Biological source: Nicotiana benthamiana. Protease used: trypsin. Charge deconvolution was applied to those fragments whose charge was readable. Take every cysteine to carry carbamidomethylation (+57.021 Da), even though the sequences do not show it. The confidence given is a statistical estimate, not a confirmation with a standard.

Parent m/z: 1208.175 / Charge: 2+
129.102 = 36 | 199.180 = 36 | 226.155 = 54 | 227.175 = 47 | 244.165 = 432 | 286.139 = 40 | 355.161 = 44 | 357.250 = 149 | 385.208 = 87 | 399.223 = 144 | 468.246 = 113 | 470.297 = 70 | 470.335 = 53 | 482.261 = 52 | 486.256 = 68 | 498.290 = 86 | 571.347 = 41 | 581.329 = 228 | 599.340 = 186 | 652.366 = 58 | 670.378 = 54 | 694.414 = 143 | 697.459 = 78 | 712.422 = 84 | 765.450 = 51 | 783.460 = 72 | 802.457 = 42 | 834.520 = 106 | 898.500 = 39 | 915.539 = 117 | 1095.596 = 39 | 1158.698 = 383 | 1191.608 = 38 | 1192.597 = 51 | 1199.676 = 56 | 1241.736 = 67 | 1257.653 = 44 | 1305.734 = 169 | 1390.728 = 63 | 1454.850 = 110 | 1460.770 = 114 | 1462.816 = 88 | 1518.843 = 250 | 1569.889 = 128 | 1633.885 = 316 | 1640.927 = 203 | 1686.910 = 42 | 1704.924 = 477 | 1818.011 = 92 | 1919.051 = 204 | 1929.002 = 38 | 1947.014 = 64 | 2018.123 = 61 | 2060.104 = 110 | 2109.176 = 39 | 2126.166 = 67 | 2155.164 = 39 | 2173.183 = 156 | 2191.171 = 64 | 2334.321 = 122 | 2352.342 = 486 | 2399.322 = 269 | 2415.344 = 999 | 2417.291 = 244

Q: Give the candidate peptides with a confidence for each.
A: LLGDVTIANGGVM(ox)PNIHNLLLPK
Probability: 99%
Also possible: -

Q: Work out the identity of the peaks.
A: 129.102 (y1-H2O); 199.180 (a2); 226.155 (y2-H2O); 227.175 (b2); 244.165 (y2); 286.139 (internal-LGD); 357.250 (y3); 385.208 (internal-LGDV); 399.223 (b4); 470.297 (a5); 470.335 (y4); 498.290 (b5); 571.347 (a6); 581.329 (b6-H2O); 599.340 (b6); 694.414 (b7-H2O); 697.459 (y6); 712.422 (b7); 765.450 (b8-H2O); 783.460 (b8); 834.520 (y7); 1158.698 (y10); 1241.736 (y11-CH4SO); 1257.653 (b13); 1305.734 (y11); 1454.850 (y14-CH4SO); 1518.843 (y14); 1686.910 (y16-NH3); 1929.002 (b19-NH3); 2155.164 (b21-NH3); 2415.344 (parent)